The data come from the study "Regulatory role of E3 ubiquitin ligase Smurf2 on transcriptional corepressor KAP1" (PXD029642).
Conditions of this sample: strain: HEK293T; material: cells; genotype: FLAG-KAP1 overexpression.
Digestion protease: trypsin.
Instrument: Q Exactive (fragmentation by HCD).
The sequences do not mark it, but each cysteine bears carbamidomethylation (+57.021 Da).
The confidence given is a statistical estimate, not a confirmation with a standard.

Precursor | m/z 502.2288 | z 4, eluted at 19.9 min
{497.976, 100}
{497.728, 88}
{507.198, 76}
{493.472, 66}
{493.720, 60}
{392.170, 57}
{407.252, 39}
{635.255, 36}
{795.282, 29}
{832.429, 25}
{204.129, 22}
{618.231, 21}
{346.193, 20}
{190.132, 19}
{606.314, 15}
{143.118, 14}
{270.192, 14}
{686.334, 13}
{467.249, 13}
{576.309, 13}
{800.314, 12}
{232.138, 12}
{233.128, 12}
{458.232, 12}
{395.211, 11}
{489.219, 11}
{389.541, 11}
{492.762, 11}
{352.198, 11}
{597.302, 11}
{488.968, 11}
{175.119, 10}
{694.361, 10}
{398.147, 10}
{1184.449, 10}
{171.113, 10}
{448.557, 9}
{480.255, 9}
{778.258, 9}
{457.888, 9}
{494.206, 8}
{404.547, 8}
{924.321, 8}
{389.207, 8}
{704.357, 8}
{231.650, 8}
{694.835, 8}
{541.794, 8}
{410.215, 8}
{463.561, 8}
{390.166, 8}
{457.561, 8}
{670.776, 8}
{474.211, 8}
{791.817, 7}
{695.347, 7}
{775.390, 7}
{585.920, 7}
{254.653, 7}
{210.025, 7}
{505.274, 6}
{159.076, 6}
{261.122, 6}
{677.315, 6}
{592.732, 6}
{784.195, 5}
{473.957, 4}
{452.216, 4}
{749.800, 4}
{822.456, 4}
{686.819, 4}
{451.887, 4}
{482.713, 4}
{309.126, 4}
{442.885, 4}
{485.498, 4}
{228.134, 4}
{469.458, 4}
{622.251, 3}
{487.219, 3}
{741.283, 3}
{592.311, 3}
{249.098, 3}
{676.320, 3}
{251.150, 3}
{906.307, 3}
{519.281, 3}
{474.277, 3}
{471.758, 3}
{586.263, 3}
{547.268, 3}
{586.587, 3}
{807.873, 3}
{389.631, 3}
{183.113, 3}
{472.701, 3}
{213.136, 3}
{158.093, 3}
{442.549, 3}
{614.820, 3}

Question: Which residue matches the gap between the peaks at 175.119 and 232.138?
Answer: It works out to 57.019, which fits glycine (G) (residue mass 57.021).

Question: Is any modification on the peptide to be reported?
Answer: Negative.

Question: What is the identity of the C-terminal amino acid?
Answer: Arginine (R).

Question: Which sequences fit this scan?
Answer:
  RIHTGEKPYECQDCGR - 99%

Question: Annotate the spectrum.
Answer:
y1 +R 175.12
y2 +G 232.14
y3 +C 392.17
y4 +D 507.20
y5 +Q 635.26
y6 +C 795.28
y6++ 398.15
y7 +E 924.32
y9 +PY 1184.45
y9++ 592.73
y12++ +GEK 749.80
b2 +RI 270.19
b3 +H 407.25
b3++ 204.13
b4++ +T 254.65
b6 +GE 694.36
b7 +K 822.46
b9++ +PY 541.79
b10++ +E 606.31
b10+++ 404.55
b11++ +C 686.33
b11+++ 457.89
b13++ +QD 807.87
y1-NH3 158.09
y5-NH3 618.23
y5-H2O++ 309.13
y6-NH3 778.26
y6-NH3++ 389.63
y7-H2O 906.31
y12-NH3++ 741.28
y13-NH3++ 791.82
b10-H2O++ 597.30
b11-H2O++ 677.32
parent-H2O++++ 497.73
parent-NH3++++ 497.98
internal TG 159.08
internal PY-CO 233.13
internal IH 251.15
internal PY 261.12
internal IHT 352.20
internal PYE 390.17

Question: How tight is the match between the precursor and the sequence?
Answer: Theory gives m/z 502.2296; the error is then -1.7 ppm.

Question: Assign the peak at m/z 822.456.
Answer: The signal at m/z 822.456 corresponds to b7, namely the first 7 residues (RIHTGEK), charge 1+.

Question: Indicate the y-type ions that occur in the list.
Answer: y1, y2, y3, y4, y5, y6, y7, y9 and y12.